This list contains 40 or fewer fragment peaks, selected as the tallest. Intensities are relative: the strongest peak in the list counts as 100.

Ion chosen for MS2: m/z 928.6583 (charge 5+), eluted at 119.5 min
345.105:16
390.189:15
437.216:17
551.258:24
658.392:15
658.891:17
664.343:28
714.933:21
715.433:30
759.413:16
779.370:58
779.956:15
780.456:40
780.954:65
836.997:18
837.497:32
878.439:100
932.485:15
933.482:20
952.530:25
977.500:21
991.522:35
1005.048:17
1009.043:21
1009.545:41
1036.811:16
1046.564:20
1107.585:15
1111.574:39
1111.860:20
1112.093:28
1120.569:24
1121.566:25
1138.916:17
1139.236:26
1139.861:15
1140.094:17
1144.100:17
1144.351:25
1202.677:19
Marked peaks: 658.392 is y10++; 658.891 is y10++ M+1; 779.370 is b15++; 1107.585 is y17++; 1202.677 is y9
Peptide call: AVQ[-17.0265]FHLHWGISSGPGSEHTIDGEQYPMELHIVHMKQKYIR
Chance of being right: 0.20
Competing matches: NGDNSQDISELYQIFSDEVLGSGQFGVVYGGTHRQTGRPVAIK, probability 0.15; AVQFHLHWGISSGPGSEHTIDGEQ[-17.0265]YPMELHIVHMKQKYIR, probability 0.05
Observed mass: 4638.255 Da

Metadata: Biological source: Danio rerio. Digestion enzyme: trypsin. Fragmentation used: HCD.